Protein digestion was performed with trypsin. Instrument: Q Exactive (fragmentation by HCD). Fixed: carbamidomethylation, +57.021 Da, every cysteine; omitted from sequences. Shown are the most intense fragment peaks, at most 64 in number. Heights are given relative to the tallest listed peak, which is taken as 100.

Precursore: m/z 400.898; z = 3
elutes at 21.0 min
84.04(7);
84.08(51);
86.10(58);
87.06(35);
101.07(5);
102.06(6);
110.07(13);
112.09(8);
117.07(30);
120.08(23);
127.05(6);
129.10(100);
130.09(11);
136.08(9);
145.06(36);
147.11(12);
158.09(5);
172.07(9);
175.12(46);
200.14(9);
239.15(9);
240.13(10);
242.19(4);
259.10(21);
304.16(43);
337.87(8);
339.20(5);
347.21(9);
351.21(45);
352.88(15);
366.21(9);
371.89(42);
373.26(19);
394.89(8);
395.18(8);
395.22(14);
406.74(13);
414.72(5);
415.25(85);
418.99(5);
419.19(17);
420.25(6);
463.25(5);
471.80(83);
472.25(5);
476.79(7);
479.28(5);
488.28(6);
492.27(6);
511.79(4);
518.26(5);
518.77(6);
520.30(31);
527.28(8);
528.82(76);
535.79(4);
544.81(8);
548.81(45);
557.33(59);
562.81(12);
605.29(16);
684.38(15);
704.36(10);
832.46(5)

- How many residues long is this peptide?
  Its length is 11 residues.

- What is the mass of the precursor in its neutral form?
  Evaluating 3 × (m/z − 1.00728) gives 1199.672 Da.

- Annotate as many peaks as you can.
  84.08 imm K-17
86.10 imm L/I
87.06 imm N
112.09 imm R-17
117.07 a2
127.05 b2-18
145.06 b2
158.09 y1-17
172.07 int(GN)
175.12 y1
242.19 int(LK)
259.10 b3
351.21 y6^2+
352.88 y9^3+
371.89 y10^3+
373.26 y3
394.89 precursor-18^3+
395.22 precursor-17^3+
406.74 y7-17^2+
414.72 b8^2+
415.25 y7^2+
471.80 y8^2+
488.28 y4
520.30 y9-17^2+
528.82 y9^2+
548.81 y10-17^2+
557.33 y10^2+
684.38 y6-17

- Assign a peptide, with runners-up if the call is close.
  1) SGNLKGRDVVR 0.99